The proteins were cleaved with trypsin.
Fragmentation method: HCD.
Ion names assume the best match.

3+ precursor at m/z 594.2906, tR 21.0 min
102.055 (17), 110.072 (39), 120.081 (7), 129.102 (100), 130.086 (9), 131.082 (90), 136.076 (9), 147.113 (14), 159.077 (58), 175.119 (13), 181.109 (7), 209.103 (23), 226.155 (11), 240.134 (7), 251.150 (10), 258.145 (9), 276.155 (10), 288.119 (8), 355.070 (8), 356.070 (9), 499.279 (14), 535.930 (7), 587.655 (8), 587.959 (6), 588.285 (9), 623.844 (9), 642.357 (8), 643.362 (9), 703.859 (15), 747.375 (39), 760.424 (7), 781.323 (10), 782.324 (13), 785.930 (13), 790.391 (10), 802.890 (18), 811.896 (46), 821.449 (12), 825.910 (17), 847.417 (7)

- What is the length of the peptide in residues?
  15 residues in total.

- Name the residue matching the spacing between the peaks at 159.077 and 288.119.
  That is a gap of 129.042, so it matches glutamate (E) (residue mass 129.043).

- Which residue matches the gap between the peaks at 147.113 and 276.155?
  They sit 129.042 apart, and that matches glutamate (E) (residue mass 129.043).

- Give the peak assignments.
  147.113 y1 +K, 276.155 y2 +E, 760.424 y6, 623.844 y10++, 703.859 y11++ +C[Carbamidomethyl], 747.375 y12++ +S, 811.896 y13++ +E, 847.417 y14++ +A, 159.077 b2 +SA, 288.119 b3 +E, 129.102 y1-H2O, 130.086 y1-NH3, 258.145 y2-H2O, 802.890 y13-H2O++, 131.082 a2, 588.285 p-H2O+++, 102.055 immonium E

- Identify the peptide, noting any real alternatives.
  #1 SAESC[Carbamidomethyl]ATWKVQKEEK (very high, 99%)

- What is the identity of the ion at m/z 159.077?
  The m/z 159.077 peak is b2, meaning the first 2 residues (SA), charge 1+.

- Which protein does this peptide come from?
  Serine/threonine-protein kinase VRK2 (VRK2, Q86Y07), residues 369 to 383.

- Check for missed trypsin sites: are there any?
  After K9 and K12; 2 in total.